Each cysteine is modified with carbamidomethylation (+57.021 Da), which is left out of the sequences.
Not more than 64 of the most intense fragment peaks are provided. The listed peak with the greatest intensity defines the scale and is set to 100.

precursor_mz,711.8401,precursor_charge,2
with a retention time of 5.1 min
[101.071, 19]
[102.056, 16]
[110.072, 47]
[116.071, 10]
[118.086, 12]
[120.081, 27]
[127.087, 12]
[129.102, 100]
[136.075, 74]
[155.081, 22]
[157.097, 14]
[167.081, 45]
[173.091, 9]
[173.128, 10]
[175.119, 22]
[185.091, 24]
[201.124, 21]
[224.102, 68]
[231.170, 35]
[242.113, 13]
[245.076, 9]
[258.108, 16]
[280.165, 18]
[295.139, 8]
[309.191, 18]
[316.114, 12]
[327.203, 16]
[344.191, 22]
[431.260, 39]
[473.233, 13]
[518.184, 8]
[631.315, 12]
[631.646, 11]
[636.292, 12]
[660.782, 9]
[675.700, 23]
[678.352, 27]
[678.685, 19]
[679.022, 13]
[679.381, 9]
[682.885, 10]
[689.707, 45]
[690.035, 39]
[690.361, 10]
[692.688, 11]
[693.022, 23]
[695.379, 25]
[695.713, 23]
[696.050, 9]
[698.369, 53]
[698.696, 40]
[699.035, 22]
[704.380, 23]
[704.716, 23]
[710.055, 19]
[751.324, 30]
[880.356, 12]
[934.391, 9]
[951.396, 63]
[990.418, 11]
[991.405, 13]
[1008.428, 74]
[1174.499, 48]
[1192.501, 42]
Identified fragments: 136.075 [imm. Y] | 1008.428 [b9] | 224.102 [int(GPS-H2O)] | 951.396 [b8] | 1174.499 [b11-H2O] | 1192.501 [b11] | 231.170 [y2] | 751.324 [b6] | 344.191 [b3] | 101.071 [imm. Q] | 102.056 [imm. E] | 258.108 [int(EAG)] | 991.405 [b9-NH3] | 473.233 [b4] | 242.113 [int(GPS)] | 880.356 [b7] | 118.086 [y1] | 316.114 [int(DEA)] | 636.292 [b5] | 990.418 [b9-H2O] | 934.391 [b8-NH3]
Best hit: SKQEYDEAGPSIV (very strong)
Calculated mass: 1421.6674 Da; Share of listed intensity explained: 39%; Order not shown by the fragments: S1-Q3, P10-S11

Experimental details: Organism(s): Mus musculus. The sample: extract: 80% acetonitrile supernatant, HLB solid phase extraction, reduced and alkylated peptides. The peptides under study were measured in the absence of a protease digestion step. The instrument used was Q Exactive.